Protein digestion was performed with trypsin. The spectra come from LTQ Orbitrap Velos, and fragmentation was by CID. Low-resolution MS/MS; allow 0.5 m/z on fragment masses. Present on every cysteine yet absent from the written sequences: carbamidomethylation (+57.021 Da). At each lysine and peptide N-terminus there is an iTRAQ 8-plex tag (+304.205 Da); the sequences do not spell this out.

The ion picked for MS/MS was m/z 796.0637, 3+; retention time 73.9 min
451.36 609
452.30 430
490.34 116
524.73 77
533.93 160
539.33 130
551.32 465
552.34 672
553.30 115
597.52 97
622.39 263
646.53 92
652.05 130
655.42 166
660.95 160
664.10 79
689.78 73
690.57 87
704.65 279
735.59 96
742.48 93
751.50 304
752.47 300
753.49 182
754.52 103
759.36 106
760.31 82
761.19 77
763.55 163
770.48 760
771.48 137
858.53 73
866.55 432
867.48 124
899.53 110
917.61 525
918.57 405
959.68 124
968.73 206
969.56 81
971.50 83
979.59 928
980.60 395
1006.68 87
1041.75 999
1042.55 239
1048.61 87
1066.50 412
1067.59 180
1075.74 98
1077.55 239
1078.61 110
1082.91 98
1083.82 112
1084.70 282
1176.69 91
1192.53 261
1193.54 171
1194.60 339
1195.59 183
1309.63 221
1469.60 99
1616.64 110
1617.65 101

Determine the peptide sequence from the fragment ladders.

Charge 3+ and m/z 796.0637 put the neutral mass of the precursor at 2385.169 Da.

y series, C-terminal residue first, counted from water plus a proton (19.018):
y1 451.36: +432.34 = K(+304.21)
y2 552.34: +100.98 = T
y(n) 770.48: +218.14 = possibly A + F, or A + M(+15.99), or M + S
y(n) 917.61: +147.13 = F
y(n) 1077.55: +159.94 = C(+57.02)
y(n) 1192.53: +114.98 = D
Intact peptide (MH+) less the final y ion: 1193.65 = an unassigned stretch

Take a proton (1.007) as the start and read the b series from the N-terminus:
b2 551.32: +550.31 = possibly D + M, or F + V, or M(+15.99) + V, after taking off the terminal +304.21
b3 622.39: +71.07 = A
b4 751.50: +129.11 = E
b5 866.55: +115.05 = D
b6 979.59: +113.04 = L/I
b7 1066.50: +86.91 = S
b8 1194.60: +128.10 = Q
b9 1309.63: +115.03 = D
b10 1469.60: +159.97 = C(+57.02)
b11 1616.64: +147.04 = F
Going from the last b ion to the whole peptide (MH+ minus water): 751.53 = an unassigned stretch

The steps fix [550.31 Da]AEDLSQDCF[218.14 Da]TK, where a mass stands for residues that they leave open. I and L are not distinguished.

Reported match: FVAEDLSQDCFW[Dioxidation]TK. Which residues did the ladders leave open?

550.31 = [iTRAQ8plex]-FV (calculated 550.342)
218.14 = W[Dioxidation] (calculated 218.069)
Peptide mass: 2385.177 Da (calculated).

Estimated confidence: 0.90
Fragment ions: 451.36 is y1, 552.34 is y2, 770.48 is y3, 917.61 is y4, 1077.55 is y5, 539.33 is y5++, 1192.53 is y6, 660.95 is y7++, 704.65 is y8++, 551.32 is b2, 622.39 is b3, 751.50 is b4, 866.55 is b5, 979.59 is b6, 490.34 is b6++, 1066.50 is b7, 533.93 is b7++, 1194.60 is b8, 1309.63 is b9, 655.42 is b9++, 1469.60 is b10, 735.59 is b10++, 1616.64 is b11, 968.73 is b13++, 899.53 is y4-H2O, 1048.61 is b7-H2O, 524.73 is b7-H2O++, 646.53 is b9-H2O++, 959.68 is b13-H2O++ or y13-NH3++, 553.30 is y2 13C, 771.48 is y3 13C, 867.48 is b5 13C, 980.60 is b6 13C, 1067.59 is b7 13C, 1078.61 is y5 13C, 1193.54 is y6 13C, 1195.59 is b8 13C, 1617.65 is b11 13C